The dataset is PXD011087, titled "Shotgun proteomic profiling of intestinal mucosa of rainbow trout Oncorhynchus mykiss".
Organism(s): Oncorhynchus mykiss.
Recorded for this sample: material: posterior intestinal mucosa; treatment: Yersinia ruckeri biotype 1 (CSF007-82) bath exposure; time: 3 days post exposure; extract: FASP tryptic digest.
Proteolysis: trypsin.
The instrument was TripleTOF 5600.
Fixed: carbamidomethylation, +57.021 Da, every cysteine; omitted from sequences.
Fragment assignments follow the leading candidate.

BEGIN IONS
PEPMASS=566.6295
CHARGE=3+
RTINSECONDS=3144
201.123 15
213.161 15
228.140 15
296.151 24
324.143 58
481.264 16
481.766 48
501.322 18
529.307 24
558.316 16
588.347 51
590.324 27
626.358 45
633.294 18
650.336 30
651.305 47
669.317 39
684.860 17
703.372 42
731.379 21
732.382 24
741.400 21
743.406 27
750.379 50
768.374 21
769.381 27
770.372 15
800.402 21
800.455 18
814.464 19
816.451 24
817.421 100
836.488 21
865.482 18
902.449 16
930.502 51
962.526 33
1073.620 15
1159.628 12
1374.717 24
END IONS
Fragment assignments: {"internal TV": 201.123, "internal VI": 213.161, "a2": 296.151, "b2": 324.143, "y4": 501.322, "y5": 588.347, "b5-H2O": 651.305, "b5": 669.317, "y6": 703.372, "b6-H2O": 750.379, "b6": 768.374, "y7-NH3": 800.402, "y7": 817.421, "y8": 930.502, "y12": 1374.717}
Call: HWPFTVINDSTRPK
Probability correct: 0.99
Next best: none
Modified residues: none | Elemental formula: C78H116N22O21 | Theoretical neutral mass: 1696.8685 Da | Precursor mass error: -1.1 ppm | Matched intensity: 50% | Backbone bonds with an ion: 7 of 13 | Order taken from the database: H1-W2, P3-T5, T11-K14